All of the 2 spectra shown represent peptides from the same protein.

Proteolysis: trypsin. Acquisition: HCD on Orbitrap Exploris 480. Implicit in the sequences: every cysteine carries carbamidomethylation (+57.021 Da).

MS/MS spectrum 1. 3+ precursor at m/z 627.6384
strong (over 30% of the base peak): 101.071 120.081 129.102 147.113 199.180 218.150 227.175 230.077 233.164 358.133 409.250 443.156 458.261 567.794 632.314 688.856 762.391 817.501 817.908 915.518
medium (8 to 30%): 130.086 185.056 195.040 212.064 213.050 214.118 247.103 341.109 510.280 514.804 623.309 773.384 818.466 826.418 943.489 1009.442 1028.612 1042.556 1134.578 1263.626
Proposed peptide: DNQFLEDSDPNKFIAK - very strong
Annotation: 101.071: immonium Q; 120.081: immonium F; 129.102: y1-H2O; 130.086: y1-NH3; 147.113: y1; 212.064: b2-H2O; 213.050: b2-NH3; 218.150: y2; 230.077: b2; 341.109: b3-NH3; 358.133: b3; 409.250: y7(2+); 510.280: y9(2+); 567.794: y10(2+); 623.309: y11-H2O(2+); 632.314: y11(2+); 688.856: y12(2+); 762.391: y13(2+); 817.501: y7; 817.908: y14-NH3(2+); 826.418: y14(2+); 1134.578: y10; 1263.626: y11

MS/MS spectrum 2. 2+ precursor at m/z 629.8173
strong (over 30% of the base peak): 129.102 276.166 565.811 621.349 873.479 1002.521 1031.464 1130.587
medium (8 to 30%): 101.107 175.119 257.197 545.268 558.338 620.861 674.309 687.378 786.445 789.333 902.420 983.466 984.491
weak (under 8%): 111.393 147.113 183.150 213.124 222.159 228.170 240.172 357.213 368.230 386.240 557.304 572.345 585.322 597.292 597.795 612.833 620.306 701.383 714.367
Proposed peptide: KVEIDEPGDTR - very strong
Annotation: 101.107: a1; 175.119: y1; 228.170: b2; 276.166: y2; 357.213: b3; 545.268: y5; 585.322: b5; 674.309: y6; 714.367: b6; 789.333: y7; 902.420: y8; 983.466: b9; 1031.464: y9
Probable co-eluting peptide: KKESVEGLVNR (2+), giving 257.197: b2; 386.240: b3; 558.338: y5; 687.378: y6; 701.383: b6; 786.445: y7; 873.479: y8; 1002.521: y9

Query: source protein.
DNA-directed RNA polymerase subunit beta' (rpoC, A0A412Y7M5, Bacteroides intestinalis).

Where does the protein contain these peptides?
DNQFLEDSDPNKFIAK (173-188), KVEIDEPGDTR (1255-1265).

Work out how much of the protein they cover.
2% coverage, from 27 of 1430 residues.